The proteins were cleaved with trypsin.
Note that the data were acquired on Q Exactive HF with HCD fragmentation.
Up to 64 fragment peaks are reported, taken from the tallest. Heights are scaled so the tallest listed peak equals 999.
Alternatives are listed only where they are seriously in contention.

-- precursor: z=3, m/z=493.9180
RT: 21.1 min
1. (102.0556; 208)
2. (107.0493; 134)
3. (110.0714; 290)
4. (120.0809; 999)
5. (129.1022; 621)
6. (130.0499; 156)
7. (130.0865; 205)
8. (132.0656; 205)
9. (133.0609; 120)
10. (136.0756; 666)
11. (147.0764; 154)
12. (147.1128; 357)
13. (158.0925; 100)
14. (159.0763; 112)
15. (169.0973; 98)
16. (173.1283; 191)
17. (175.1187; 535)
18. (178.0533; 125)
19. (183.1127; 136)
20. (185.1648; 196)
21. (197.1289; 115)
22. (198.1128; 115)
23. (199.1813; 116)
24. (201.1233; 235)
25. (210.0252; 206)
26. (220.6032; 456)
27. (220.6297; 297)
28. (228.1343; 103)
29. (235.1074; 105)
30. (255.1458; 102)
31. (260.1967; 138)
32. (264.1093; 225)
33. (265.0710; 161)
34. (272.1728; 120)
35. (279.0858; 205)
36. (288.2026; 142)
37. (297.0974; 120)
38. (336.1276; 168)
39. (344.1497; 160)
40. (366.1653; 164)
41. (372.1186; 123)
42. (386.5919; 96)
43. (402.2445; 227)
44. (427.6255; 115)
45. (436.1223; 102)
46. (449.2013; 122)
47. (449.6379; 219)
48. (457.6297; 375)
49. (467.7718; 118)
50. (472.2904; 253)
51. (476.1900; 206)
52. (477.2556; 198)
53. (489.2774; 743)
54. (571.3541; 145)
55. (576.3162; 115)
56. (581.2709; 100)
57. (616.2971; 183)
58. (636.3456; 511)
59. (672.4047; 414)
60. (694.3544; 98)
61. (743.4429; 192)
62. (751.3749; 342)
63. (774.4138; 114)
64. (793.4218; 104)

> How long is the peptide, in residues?
Residues: 12.

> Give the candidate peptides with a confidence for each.
KKEDDLDFSNLR
P(correct): 0.99

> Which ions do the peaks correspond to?
F immonium 120.0809
y4 489.2774
b2²⁺ 129.1022
y1 175.1187
y5 636.3456
y6 751.3749
y3 402.2445
E immonium 102.0556
b5 616.2971
y2 288.2026
y1-NH3 158.0925

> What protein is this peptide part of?
Uncharacterized protein PF3D7_1120000 (PF11_0207, Q8IIG7), residues 140 to 151.

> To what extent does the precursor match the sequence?
With a calculated m/z of 493.9195, the error comes to -2.9 ppm.

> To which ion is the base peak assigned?
The identity of the m/z 120.0809 peak is F immonium: the immonium ion of phenylalanine.